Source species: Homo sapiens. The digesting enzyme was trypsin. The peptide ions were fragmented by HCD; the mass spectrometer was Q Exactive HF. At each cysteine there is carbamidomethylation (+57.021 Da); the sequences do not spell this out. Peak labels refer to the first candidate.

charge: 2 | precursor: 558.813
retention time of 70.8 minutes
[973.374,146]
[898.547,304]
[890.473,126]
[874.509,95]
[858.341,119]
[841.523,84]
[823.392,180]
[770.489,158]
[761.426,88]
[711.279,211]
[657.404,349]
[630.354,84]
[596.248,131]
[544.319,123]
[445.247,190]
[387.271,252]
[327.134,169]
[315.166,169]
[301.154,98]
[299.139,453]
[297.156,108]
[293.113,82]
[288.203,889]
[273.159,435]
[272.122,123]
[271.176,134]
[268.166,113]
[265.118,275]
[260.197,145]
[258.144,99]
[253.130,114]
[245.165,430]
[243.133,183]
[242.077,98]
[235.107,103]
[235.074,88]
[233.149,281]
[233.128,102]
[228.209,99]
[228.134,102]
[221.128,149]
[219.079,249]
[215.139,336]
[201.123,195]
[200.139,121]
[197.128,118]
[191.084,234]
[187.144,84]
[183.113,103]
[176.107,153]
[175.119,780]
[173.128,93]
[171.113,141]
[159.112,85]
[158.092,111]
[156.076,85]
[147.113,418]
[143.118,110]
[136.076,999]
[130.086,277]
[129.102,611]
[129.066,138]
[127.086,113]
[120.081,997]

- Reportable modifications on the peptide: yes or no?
  Yes, this peptide has oxidation on M1.

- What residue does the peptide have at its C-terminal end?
  R = arginine.

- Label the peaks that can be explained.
  175.119 y1 | 288.203 y2 | 657.404 y6 | 770.489 y7 | 841.523 y8 | 898.547 y9 | 219.079 b2 | 158.092 y1-NH3 | 271.176 y2-NH3 | 191.084 a2

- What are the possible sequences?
  M[Oxidation]AGAIAQGLIR (confidence 0.99)

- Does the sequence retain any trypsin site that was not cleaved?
  No, none.

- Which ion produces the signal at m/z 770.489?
  The peak at m/z 770.489 is the ion y7, which here means the last 7 residues (IAQGLIR), charge 1+.

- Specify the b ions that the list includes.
  b2.

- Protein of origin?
  Pyrroline-5-carboxylate reductase 3 (PYCR3, Q53H96), residues 19 to 29.